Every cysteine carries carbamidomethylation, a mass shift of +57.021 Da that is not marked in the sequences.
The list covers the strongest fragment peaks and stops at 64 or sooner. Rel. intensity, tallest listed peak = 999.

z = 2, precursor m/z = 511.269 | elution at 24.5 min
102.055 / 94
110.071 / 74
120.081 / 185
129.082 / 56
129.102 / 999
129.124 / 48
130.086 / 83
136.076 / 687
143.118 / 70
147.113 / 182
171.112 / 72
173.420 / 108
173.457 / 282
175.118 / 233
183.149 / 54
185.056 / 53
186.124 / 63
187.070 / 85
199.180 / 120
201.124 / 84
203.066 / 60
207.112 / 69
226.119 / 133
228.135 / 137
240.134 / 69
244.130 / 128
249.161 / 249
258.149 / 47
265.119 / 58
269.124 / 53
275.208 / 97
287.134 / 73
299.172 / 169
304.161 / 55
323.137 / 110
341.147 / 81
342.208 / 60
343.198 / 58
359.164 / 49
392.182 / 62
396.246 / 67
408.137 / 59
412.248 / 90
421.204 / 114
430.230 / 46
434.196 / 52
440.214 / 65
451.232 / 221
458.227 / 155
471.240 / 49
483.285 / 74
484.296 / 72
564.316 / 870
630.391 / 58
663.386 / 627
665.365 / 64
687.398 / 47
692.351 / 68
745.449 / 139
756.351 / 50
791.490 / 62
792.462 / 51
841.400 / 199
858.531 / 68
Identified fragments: 175.118 (y1+ +R), 304.161 (y2+ +E), 451.232 (y3+ +F), 564.316 (y4+ +L), 663.386 (y5+ +V), 791.490 (y6+ +K), 396.246 (y6++), 458.227 (b4+), 287.134 (y2-NH3+), 434.196 (y3-NH3+), 341.147 (b3-H2O+), 440.214 (b4-H2O+), 203.066 (a2+), 430.230 (a4+), 343.198 (DKV internal), 102.055 (immonium E), 120.081 (immonium F)
Interpretation: DDKVLFER (confidence 99%)
PTMs: none; Monoisotopic mass: 1020.5240 Da; Backbone bonds with an ion: 6 of 7; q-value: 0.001; Protein: Ribonucleoside-diphosphate reductase subunit beta (nrdB, D5RET1); Protein positions: 150-157; Species: Fusobacterium nucleatum; Precursor neutral mass: 1020.523 Da

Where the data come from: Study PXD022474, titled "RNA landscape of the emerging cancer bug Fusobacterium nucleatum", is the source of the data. Sampled organism(s): Fusobacterium nucleatum subsp. nucleatum ATCC 23726. Experimental condition: strain: ATCC 23726. Proteolysis: trypsin. The spectra come from Orbitrap Fusion, and fragmentation was by HCD.